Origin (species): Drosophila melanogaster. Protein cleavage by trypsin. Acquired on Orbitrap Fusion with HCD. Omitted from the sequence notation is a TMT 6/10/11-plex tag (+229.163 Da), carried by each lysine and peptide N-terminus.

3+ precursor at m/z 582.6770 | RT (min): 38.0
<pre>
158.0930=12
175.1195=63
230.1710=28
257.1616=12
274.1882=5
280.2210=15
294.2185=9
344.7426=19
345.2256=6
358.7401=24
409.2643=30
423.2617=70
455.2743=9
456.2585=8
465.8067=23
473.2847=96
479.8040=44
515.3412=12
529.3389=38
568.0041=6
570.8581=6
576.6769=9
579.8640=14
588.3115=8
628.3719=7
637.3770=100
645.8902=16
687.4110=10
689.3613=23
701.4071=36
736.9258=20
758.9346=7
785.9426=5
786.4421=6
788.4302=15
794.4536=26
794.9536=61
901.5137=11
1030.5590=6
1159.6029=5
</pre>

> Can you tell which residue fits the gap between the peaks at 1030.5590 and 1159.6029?
The gap is 129.0439, which matches glutamate (E), residue mass 129.0426.

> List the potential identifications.
* KEELVTDQAVR [99%]

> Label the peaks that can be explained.
m/z 175.1195: y1
m/z 274.1882: y2
m/z 345.2256: y3
m/z 473.2847: y4
m/z 588.3115: y5
m/z 689.3613: y6
m/z 788.4302: y7
m/z 901.5137: y8
m/z 1030.5590: y9
m/z 1159.6029: y10
m/z 294.2185: b1++
m/z 358.7401: b2++
m/z 423.2617: b3++
m/z 479.8040: b4++
m/z 529.3389: b5++
m/z 579.8640: b6++
m/z 637.3770: b7++
m/z 701.4071: b8++
m/z 736.9258: b9++
m/z 158.0930: y1-NH3
m/z 257.1616: y2-NH3
m/z 455.2743: y4-H2O
m/z 456.2585: y4-NH3
m/z 570.8581: b6-H2O++
m/z 628.3719: b7-H2O++
m/z 576.6769: precursor-H2O+++
m/z 230.1710: whole tag

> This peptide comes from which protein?
Protein krasavietz (kra, Q9VNE2), residues 310 to 320.